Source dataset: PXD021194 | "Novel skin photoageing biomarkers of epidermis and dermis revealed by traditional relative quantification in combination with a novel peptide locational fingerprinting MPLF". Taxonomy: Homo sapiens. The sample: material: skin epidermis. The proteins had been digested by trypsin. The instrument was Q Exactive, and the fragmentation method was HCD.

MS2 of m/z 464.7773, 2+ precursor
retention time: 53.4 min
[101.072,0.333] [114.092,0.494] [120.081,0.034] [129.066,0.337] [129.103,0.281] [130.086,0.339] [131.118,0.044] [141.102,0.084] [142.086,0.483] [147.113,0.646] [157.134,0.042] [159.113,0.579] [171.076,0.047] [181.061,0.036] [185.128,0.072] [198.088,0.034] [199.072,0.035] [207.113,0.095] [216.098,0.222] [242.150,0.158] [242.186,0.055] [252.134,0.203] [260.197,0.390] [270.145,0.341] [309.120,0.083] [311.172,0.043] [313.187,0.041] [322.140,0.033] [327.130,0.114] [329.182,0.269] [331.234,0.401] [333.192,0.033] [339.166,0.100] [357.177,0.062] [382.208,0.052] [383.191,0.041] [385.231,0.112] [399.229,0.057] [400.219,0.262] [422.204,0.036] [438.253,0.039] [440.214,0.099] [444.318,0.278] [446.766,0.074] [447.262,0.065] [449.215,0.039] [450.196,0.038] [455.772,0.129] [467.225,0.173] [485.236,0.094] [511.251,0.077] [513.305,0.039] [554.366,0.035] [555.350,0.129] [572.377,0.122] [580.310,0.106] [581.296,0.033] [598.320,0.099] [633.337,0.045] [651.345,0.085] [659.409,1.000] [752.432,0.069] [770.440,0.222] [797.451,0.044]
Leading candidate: IENQLAIK, probability 95% or EINQLAIK, probability 5%
These differ by one swap of neighbours.
PTMs: none
Calculated monoisotopic mass: 927.5389 Da
Mass error: +1.2 ppm
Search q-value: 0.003
Protein: Nesprin-2 (SYNE2, Q8WXH0)
Residues: 5215-5222
Species: Homo sapiens
Measured neutral mass: 927.540 Da
Specificity: one end was not made by the enzyme
Order taken from the database: I1-N3
Identified fragments, assuming the first:
[101.072,0.333][immonium Q] [114.092,0.494][unassigned] [120.081,0.034][unassigned] [129.066,0.337][unassigned] [129.103,0.281][y1-H2O] [130.086,0.339][y1-NH3] [131.118,0.044][unassigned] [141.102,0.084][unassigned] [142.086,0.483][unassigned] [147.113,0.646][y1] [157.134,0.042][unassigned] [159.113,0.579][unassigned] [171.076,0.047][unassigned] [181.061,0.036][unassigned] [185.128,0.072][unassigned] [198.088,0.034][unassigned] [199.072,0.035][unassigned] [207.113,0.095][unassigned] [216.098,0.222][unassigned] [242.150,0.158][unassigned] [242.186,0.055][y2-H2O] [252.134,0.203][unassigned] [260.197,0.390][y2] [270.145,0.341][unassigned] [309.120,0.083][unassigned] [311.172,0.043][unassigned] [313.187,0.041][int(QLA)] [322.140,0.033][unassigned] [327.130,0.114][unassigned] [329.182,0.269][a3] [331.234,0.401][y3] [333.192,0.033][unassigned] [339.166,0.100][b3-H2O] [357.177,0.062][b3] [382.208,0.052][unassigned] [383.191,0.041][unassigned] [385.231,0.112][unassigned] [399.229,0.057][y7-H2O^2] [400.219,0.262][unassigned] [422.204,0.036][unassigned] [438.253,0.039][unassigned] [440.214,0.099][unassigned] [444.318,0.278][y4] [446.766,0.074][unassigned] [447.262,0.065][unassigned] [449.215,0.039][unassigned] [450.196,0.038][unassigned] [455.772,0.129][precursor-H2O^2] [467.225,0.173][b4-H2O] [485.236,0.094][b4] [511.251,0.077][unassigned] [513.305,0.039][unassigned] [554.366,0.035][unassigned] [555.350,0.129][y5-NH3] [572.377,0.122][y5] [580.310,0.106][b5-H2O] [581.296,0.033][b5-NH3] [598.320,0.099][b5] [633.337,0.045][unassigned] [651.345,0.085][b6-H2O] [659.409,1.000][unassigned] [752.432,0.069][unassigned] [770.440,0.222][unassigned] [797.451,0.044][y7-H2O]